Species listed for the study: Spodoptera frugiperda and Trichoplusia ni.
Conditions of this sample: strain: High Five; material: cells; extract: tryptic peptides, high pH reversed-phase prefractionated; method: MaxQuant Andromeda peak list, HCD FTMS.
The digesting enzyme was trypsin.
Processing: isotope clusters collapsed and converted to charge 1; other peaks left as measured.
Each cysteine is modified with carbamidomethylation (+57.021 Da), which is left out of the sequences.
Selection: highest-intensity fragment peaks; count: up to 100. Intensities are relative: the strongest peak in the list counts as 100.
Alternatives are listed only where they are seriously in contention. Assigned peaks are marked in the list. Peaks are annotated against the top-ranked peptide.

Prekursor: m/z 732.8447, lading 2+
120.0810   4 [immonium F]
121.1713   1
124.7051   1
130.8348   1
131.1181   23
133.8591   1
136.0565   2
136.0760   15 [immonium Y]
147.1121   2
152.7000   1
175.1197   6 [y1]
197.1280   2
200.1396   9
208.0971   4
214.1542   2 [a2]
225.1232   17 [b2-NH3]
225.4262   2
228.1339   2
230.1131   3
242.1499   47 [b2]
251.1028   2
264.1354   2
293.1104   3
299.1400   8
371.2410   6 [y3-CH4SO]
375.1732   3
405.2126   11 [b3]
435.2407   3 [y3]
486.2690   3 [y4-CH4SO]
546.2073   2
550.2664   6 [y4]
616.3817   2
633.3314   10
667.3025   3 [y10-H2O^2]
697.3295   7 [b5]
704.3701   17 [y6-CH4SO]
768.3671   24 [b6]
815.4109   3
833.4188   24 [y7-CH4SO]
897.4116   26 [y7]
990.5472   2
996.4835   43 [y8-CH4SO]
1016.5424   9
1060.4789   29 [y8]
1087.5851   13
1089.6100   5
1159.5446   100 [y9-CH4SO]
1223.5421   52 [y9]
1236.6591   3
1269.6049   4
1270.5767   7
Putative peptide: LQYYEAFDLM(ox)R
Confidence: confident
Mods: oxidation on M10
Precursor mass error: -0.4 ppm
Bond coverage: 8 of 10
Protein: Elongator complex protein 1 (LOC113503364, A0A7E5WLQ1)
Taxon: Trichoplusia ni